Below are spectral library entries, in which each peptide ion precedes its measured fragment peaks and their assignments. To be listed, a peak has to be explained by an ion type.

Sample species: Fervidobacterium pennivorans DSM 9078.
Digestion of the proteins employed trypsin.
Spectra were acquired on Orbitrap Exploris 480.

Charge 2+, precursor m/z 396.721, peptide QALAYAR
136.08; 78% imm Y | 172.11; 20% a2 | 175.12; 91% y1 | 182.09; 41% b2-H2O |
246.16; 23% y2 | 387.72; 56% p-H2O(2+) | 409.22; 62% y3 | 480.26; 100% y4 |
593.34; 82% y5 | 664.38; 24% y6
Chance of being right: 0.99

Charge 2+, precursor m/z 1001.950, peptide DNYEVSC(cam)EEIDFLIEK
120.08; 9% imm F | 129.10; 24% y1-H2O | 136.08; 54% imm Y | 147.11; 13% y1 |
212.07; 8% b2-H2O | 230.08; 100% b2 | 258.14; 10% y2-H2O | 276.15; 18% y2 |
293.11; 33% internal YE | 365.15; 12% a3 | 389.24; 13% y3 | 393.14; 42% b3 |
502.33; 21% y4 | 505.16; 17% b4-NH3 | 522.18; 31% b4 | 649.39; 19% y5 |
764.42; 22% y6 | 877.51; 9% y7 | 1006.54; 12% y8 | 1135.57; 10% y9 |
1295.63; 16% y10 | 1382.65; 65% y11 | 1481.71; 21% y12
Chance of being right: 0.99

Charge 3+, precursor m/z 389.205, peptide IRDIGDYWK
129.10; 94% y1-H2O | 130.09; 35% y1-NH3 | 136.08; 95% imm Y | 147.11; 70% y1 |
159.09; 88% imm W | 193.11; 24% b3(2+) | 253.16; 25% b2-NH3 | 316.17; 21% y2-NH3 |
333.19; 52% y2 | 357.22; 58% a3 | 385.22; 100% b3 | 496.25; 31% y3 |
555.32; 17% b5 | 611.28; 19% y4 | 668.30; 35% y5 | 670.35; 20% b6
Chance of being right: 0.99

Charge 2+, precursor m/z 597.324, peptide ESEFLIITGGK
120.08; 100% imm F | 129.10; 59% y1-H2O | 130.09; 15% y1-NH3 | 147.11; 37% y1 |
189.09; 13% a2 | 199.07; 24% b2-H2O | 217.08; 12% b2 | 227.18; 15% internal LI |
261.16; 31% y3 | 328.11; 24% b3-H2O | 362.20; 53% y4 | 475.18; 18% b4-H2O |
475.29; 44% y5 | 588.37; 42% y6 | 701.46; 31% y7 | 848.53; 19% y8
Chance of being right: 0.99